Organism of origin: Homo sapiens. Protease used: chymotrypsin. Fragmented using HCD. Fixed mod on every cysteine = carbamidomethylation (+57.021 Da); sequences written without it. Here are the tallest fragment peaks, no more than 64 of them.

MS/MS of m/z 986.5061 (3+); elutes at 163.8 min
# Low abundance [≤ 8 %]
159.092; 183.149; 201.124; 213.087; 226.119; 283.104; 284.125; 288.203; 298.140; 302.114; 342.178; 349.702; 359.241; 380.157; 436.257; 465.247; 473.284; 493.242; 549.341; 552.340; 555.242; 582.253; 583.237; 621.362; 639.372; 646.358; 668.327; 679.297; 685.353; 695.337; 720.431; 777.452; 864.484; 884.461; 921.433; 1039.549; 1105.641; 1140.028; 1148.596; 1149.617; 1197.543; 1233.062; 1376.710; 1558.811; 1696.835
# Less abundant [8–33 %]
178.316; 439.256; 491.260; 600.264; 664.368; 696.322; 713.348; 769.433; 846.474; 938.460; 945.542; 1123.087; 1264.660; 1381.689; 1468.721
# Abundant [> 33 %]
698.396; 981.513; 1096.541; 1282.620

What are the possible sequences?
IEENNLPGAPILN(deam)LSVWDPDAPQNARL 99%

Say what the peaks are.
288.203 -> y(2) | 359.241 -> y(3) | 473.284 -> y(4) | 698.396 -> y(6) | 349.702 -> y(6) 2+ | 769.433 -> y(7) | 884.461 -> y(8) | 981.513 -> y(9) | 491.260 -> y(9) 2+ | 1096.541 -> y(10) | 1282.620 -> y(11) | 1381.689 -> y(12) | 1468.721 -> y(13) | 1696.835 -> y(15) | 1123.087 -> y(21) 2+ | 600.264 -> b(5) | 713.348 -> b(6) | 938.460 -> b(9) | 1148.596 -> b(11) | 1376.710 -> b(13) | 582.253 -> b(5)-H2O | 583.237 -> b(5)-NH3 | 695.337 -> b(6)-H2O | 696.322 -> b(6)-NH3 | 921.433 -> b(9)-NH3 | 1558.811 -> b(15)-H2O | 685.353 -> a(6) | 201.124 -> internal LS | 213.087 -> internal DP | 226.119 -> internal PQ | 284.125 -> internal PDA | 302.114 -> internal WD | 342.178 -> internal NNL | 436.257 -> internal PGAPI | 439.256 -> internal PILN(deam) | 549.341 -> internal PGAPIL | 552.340 -> internal PILN(deam)L | 639.372 -> internal PILN(deam)LS | 159.092 -> imm(W)

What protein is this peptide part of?
Protocadherin gamma-C3 (PCDHGC3, Q9UN70), residues 466 to 492.